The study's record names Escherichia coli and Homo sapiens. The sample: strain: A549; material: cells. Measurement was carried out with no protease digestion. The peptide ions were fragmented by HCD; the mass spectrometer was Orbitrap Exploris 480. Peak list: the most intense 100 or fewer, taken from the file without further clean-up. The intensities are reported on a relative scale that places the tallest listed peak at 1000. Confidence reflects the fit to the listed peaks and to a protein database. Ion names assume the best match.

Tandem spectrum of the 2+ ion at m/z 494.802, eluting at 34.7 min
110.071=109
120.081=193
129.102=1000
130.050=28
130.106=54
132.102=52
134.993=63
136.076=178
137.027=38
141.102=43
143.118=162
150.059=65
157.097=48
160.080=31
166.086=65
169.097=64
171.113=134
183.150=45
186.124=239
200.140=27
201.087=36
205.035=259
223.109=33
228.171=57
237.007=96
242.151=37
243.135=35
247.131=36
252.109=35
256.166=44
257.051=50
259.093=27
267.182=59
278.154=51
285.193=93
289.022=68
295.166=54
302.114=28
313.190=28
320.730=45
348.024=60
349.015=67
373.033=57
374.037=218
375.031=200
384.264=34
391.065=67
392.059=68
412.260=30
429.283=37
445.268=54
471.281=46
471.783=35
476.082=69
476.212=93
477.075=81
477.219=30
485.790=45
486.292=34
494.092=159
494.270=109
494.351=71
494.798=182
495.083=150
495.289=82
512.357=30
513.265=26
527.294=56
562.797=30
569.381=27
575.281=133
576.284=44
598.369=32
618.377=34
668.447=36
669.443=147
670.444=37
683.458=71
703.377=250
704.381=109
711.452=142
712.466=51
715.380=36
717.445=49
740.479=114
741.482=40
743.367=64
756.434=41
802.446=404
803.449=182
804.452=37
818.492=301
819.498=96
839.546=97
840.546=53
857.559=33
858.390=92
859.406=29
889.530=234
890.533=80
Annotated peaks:
  150.06 y1 +M
  278.15 y2 +K
  618.38 y5 +RAL
  717.45 y6 +V
  818.49 y7 +T
  889.53 y8 +A
  445.27 y8^2
  171.11 b2 +VA
  598.37 b6
  711.45 b7 +L
  839.55 b8 +K
  143.12 a2
  683.46 a7
  819.50 y7 isotope
  840.55 b8 isotope
  890.53 y8 isotope
Top candidate: VATVRALKM
Reliability: 99%
Modifications: none
Chemical formula: C43H81N13O11S
Calculated monoisotopic mass: 987.5899 Da
Cleavages seen: 7 of 8
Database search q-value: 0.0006
Precursor neutral mass: 987.589 Da
Stretches of unproven order: R5-A6